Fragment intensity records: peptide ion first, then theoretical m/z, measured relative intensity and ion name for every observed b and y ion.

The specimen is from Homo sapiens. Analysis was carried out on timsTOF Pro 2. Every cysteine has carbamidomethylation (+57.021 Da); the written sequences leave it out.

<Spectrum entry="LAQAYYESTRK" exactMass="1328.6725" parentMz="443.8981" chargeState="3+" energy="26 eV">
<ions>
  <peak mz="392.203" intensity="70" annotation="y6^2"/>
  <peak mz="404.262" intensity="57" annotation="y3"/>
  <peak mz="491.294" intensity="100" annotation="y4"/>
  <peak mz="509.254" intensity="34" annotation="y8^2"/>
  <peak mz="592.291" intensity="21" annotation="b10^2"/>
  <peak mz="608.801" intensity="43" annotation="y10^2"/>
  <peak mz="620.336" intensity="18" annotation="y5"/>
  <peak mz="783.400" intensity="20" annotation="y6"/>
  <peak mz="946.463" intensity="34" annotation="y7"/>
  <peak mz="1017.500" intensity="35" annotation="y8"/>
</ions>
</Spectrum>

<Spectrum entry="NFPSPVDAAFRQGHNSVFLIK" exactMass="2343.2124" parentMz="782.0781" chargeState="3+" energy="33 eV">
<ions>
  <peak mz="262.119" intensity="24" annotation="b2"/>
  <peak mz="359.171" intensity="40" annotation="b3"/>
  <peak mz="446.203" intensity="20" annotation="b4"/>
  <peak mz="642.325" intensity="28" annotation="b6"/>
  <peak mz="794.441" intensity="29" annotation="y14^2"/>
  <peak mz="851.955" intensity="27" annotation="y15^2"/>
  <peak mz="863.408" intensity="51" annotation="b16^2"/>
  <peak mz="901.489" intensity="92" annotation="y16^2"/>
  <peak mz="950.015" intensity="20" annotation="y17^2"/>
  <peak mz="993.531" intensity="31" annotation="y18^2"/>
  <peak mz="1042.058" intensity="100" annotation="y19^2"/>
</ions>
</Spectrum>

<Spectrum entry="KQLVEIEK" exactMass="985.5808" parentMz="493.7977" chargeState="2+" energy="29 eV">
<ions>
  <peak mz="257.161" intensity="39" annotation="b2"/>
  <peak mz="276.155" intensity="40" annotation="y2"/>
  <peak mz="370.245" intensity="24" annotation="b3"/>
  <peak mz="389.239" intensity="49" annotation="y3"/>
  <peak mz="469.313" intensity="11" annotation="b4"/>
  <peak mz="518.282" intensity="53" annotation="y4"/>
  <peak mz="598.356" intensity="41" annotation="b5"/>
  <peak mz="617.350" intensity="32" annotation="y5"/>
  <peak mz="711.440" intensity="10" annotation="b6"/>
  <peak mz="730.435" intensity="100" annotation="y6"/>
  <peak mz="840.483" intensity="24" annotation="b7"/>
  <peak mz="858.493" intensity="8" annotation="y7"/>
</ions>
</Spectrum>

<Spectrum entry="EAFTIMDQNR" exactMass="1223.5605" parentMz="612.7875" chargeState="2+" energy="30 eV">
<ions>
  <peak mz="348.155" intensity="63" annotation="b3"/>
  <peak mz="417.220" intensity="100" annotation="y3"/>
  <peak mz="449.203" intensity="47" annotation="b4"/>
  <peak mz="532.247" intensity="74" annotation="y4"/>
  <peak mz="562.287" intensity="49" annotation="b5"/>
  <peak mz="663.288" intensity="95" annotation="y5"/>
  <peak mz="776.372" intensity="63" annotation="y6"/>
  <peak mz="877.420" intensity="24" annotation="y7"/>
  <peak mz="1024.488" intensity="46" annotation="y8"/>
  <peak mz="1095.525" intensity="59" annotation="y9"/>
</ions>
</Spectrum>

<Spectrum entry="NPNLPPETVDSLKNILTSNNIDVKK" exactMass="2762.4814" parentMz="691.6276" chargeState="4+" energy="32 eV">
<ions>
  <peak mz="439.230" intensity="61" annotation="b4"/>
  <peak mz="489.303" intensity="66" annotation="y4"/>
  <peak mz="602.387" intensity="100" annotation="y5"/>
  <peak mz="703.370" intensity="62" annotation="b13^2"/>
  <peak mz="716.430" intensity="43" annotation="y6"/>
  <peak mz="743.933" intensity="26" annotation="y13^2"/>
  <peak mz="830.473" intensity="17" annotation="y7"/>
  <peak mz="901.505" intensity="63" annotation="y16^2"/>
  <peak mz="917.505" intensity="45" annotation="y8"/>
  <peak mz="962.494" intensity="52" annotation="b9"/>
  <peak mz="967.515" intensity="36" annotation="b18^2"/>
  <peak mz="1018.553" intensity="39" annotation="y9"/>
  <peak mz="1081.558" intensity="34" annotation="b20^2"/>
  <peak mz="1244.721" intensity="8" annotation="y11"/>
</ions>
</Spectrum>

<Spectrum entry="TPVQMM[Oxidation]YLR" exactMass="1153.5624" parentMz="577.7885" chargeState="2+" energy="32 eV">
<ions>
  <peak mz="298.176" intensity="68" annotation="b3"/>
  <peak mz="426.235" intensity="93" annotation="b4"/>
  <peak mz="598.302" intensity="36" annotation="y4"/>
  <peak mz="729.342" intensity="100" annotation="y5"/>
  <peak mz="857.401" intensity="75" annotation="y6"/>
  <peak mz="956.469" intensity="80" annotation="y7"/>
</ions>
</Spectrum>

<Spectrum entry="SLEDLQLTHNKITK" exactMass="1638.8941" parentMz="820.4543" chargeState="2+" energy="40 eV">
<ions>
  <peak mz="248.160" intensity="76" annotation="y2"/>
  <peak mz="361.245" intensity="37" annotation="y3"/>
  <peak mz="445.193" intensity="100" annotation="b4"/>
  <peak mz="489.340" intensity="37" annotation="y4"/>
  <peak mz="558.277" intensity="60" annotation="b5"/>
  <peak mz="603.382" intensity="53" annotation="y5"/>
  <peak mz="686.336" intensity="34" annotation="b6"/>
  <peak mz="740.441" intensity="36" annotation="y6"/>
  <peak mz="799.420" intensity="41" annotation="b7"/>
  <peak mz="841.489" intensity="52" annotation="y7"/>
  <peak mz="900.467" intensity="40" annotation="b8"/>
  <peak mz="954.573" intensity="69" annotation="y8"/>
  <peak mz="1037.526" intensity="17" annotation="b9"/>
  <peak mz="1082.632" intensity="46" annotation="y9"/>
  <peak mz="1151.569" intensity="17" annotation="b10"/>
  <peak mz="1195.716" intensity="36" annotation="y10"/>
  <peak mz="1279.664" intensity="8" annotation="b11"/>
  <peak mz="1310.743" intensity="26" annotation="y11"/>
</ions>
</Spectrum>

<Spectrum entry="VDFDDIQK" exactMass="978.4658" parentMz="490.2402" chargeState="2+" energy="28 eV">
<ions>
  <peak mz="388.255" intensity="31" annotation="y3"/>
  <peak mz="503.282" intensity="18" annotation="y4"/>
  <peak mz="592.225" intensity="18" annotation="b5"/>
  <peak mz="618.309" intensity="76" annotation="y5"/>
  <peak mz="705.309" intensity="28" annotation="b6"/>
  <peak mz="765.378" intensity="51" annotation="y6"/>
  <peak mz="880.405" intensity="100" annotation="y7"/>
</ions>
</Spectrum>

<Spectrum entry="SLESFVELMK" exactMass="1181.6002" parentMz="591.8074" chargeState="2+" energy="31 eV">
<ions>
  <peak mz="330.166" intensity="24" annotation="b3"/>
  <peak mz="391.237" intensity="34" annotation="y3"/>
  <peak mz="520.280" intensity="54" annotation="y4"/>
  <peak mz="619.348" intensity="31" annotation="y5"/>
  <peak mz="766.417" intensity="30" annotation="y6"/>
  <peak mz="853.449" intensity="76" annotation="y7"/>
  <peak mz="982.491" intensity="100" annotation="y8"/>
</ions>
</Spectrum>

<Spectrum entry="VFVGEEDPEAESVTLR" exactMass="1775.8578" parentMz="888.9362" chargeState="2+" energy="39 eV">
<ions>
  <peak mz="247.144" intensity="65" annotation="b2"/>
  <peak mz="389.251" intensity="55" annotation="y3"/>
  <peak mz="403.234" intensity="39" annotation="b4"/>
  <peak mz="488.319" intensity="28" annotation="y4"/>
  <peak mz="532.277" intensity="30" annotation="b5"/>
  <peak mz="575.351" intensity="61" annotation="y5"/>
  <peak mz="661.319" intensity="48" annotation="b6"/>
  <peak mz="704.394" intensity="47" annotation="y6"/>
  <peak mz="775.431" intensity="53" annotation="y7"/>
  <peak mz="776.346" intensity="75" annotation="b7"/>
  <peak mz="873.399" intensity="58" annotation="b8"/>
  <peak mz="904.473" intensity="47" annotation="y8"/>
  <peak mz="1001.526" intensity="100" annotation="y9"/>
  <peak mz="1002.441" intensity="36" annotation="b9"/>
  <peak mz="1073.479" intensity="34" annotation="b10"/>
  <peak mz="1116.553" intensity="57" annotation="y10"/>
  <peak mz="1202.521" intensity="23" annotation="b11"/>
  <peak mz="1245.596" intensity="51" annotation="y11"/>
  <peak mz="1289.553" intensity="39" annotation="b12"/>
  <peak mz="1374.638" intensity="28" annotation="y12"/>
  <peak mz="1431.660" intensity="62" annotation="y13"/>
  <peak mz="1489.669" intensity="11" annotation="b14"/>
</ions>
</Spectrum>

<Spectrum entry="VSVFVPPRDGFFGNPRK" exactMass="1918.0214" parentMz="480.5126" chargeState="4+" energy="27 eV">
<ions>
  <peak mz="359.703" intensity="100" annotation="y6^2"/>
  <peak mz="532.313" intensity="47" annotation="b5"/>
  <peak mz="571.331" intensity="57" annotation="y5"/>
  <peak mz="645.839" intensity="35" annotation="y11^2"/>
  <peak mz="694.365" intensity="83" annotation="y12^2"/>
  <peak mz="718.399" intensity="38" annotation="y6"/>
  <peak mz="743.899" intensity="9" annotation="y13^2"/>
  <peak mz="817.434" intensity="69" annotation="y14^2"/>
  <peak mz="922.489" intensity="7" annotation="y8"/>
</ions>
</Spectrum>

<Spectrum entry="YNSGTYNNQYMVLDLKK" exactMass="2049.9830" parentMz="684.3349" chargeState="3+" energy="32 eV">
<ions>
  <peak mz="275.208" intensity="17" annotation="y2"/>
  <peak mz="388.292" intensity="74" annotation="y3"/>
  <peak mz="503.319" intensity="38" annotation="y4"/>
  <peak mz="505.291" intensity="84" annotation="y8^2"/>
  <peak mz="569.320" intensity="43" annotation="y9^2"/>
  <peak mz="616.403" intensity="94" annotation="y5"/>
  <peak mz="683.363" intensity="55" annotation="y11^2"/>
  <peak mz="715.471" intensity="45" annotation="y6"/>
  <peak mz="764.895" intensity="100" annotation="y12^2"/>
  <peak mz="800.321" intensity="37" annotation="b7"/>
  <peak mz="815.419" intensity="64" annotation="y13^2"/>
  <peak mz="843.930" intensity="49" annotation="y14^2"/>
  <peak mz="846.512" intensity="42" annotation="y7"/>
  <peak mz="887.446" intensity="42" annotation="y15^2"/>
  <peak mz="914.364" intensity="7" annotation="b8"/>
  <peak mz="944.467" intensity="26" annotation="y16^2"/>
  <peak mz="1009.575" intensity="48" annotation="y8"/>
  <peak mz="1042.422" intensity="30" annotation="b9"/>
  <peak mz="1137.634" intensity="20" annotation="y9"/>
</ions>
</Spectrum>

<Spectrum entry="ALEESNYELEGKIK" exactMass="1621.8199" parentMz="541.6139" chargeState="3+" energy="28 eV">
<ions>
  <peak mz="287.682" intensity="2" annotation="y5^2"/>
  <peak mz="314.171" intensity="13" annotation="b3"/>
  <peak mz="388.292" intensity="11" annotation="y3"/>
  <peak mz="443.214" intensity="12" annotation="b4"/>
  <peak mz="445.313" intensity="28" annotation="y4"/>
  <peak mz="490.277" intensity="37" annotation="y8^2"/>
  <peak mz="530.246" intensity="13" annotation="b5"/>
  <peak mz="547.298" intensity="24" annotation="y9^2"/>
  <peak mz="574.356" intensity="100" annotation="y5"/>
  <peak mz="590.814" intensity="24" annotation="y10^2"/>
  <peak mz="644.289" intensity="22" annotation="b6"/>
  <peak mz="655.335" intensity="50" annotation="y11^2"/>
  <peak mz="687.440" intensity="99" annotation="y6"/>
  <peak mz="719.857" intensity="92" annotation="y12^2"/>
  <peak mz="776.399" intensity="22" annotation="y13^2"/>
  <peak mz="807.352" intensity="18" annotation="b7"/>
  <peak mz="816.483" intensity="78" annotation="y7"/>
  <peak mz="936.395" intensity="2" annotation="b8"/>
  <peak mz="979.546" intensity="32" annotation="y8"/>
  <peak mz="1049.479" intensity="4" annotation="b9"/>
  <peak mz="1093.589" intensity="8" annotation="y9"/>
  <peak mz="1180.621" intensity="13" annotation="y10"/>
  <peak mz="1309.663" intensity="5" annotation="y11"/>
</ions>
</Spectrum>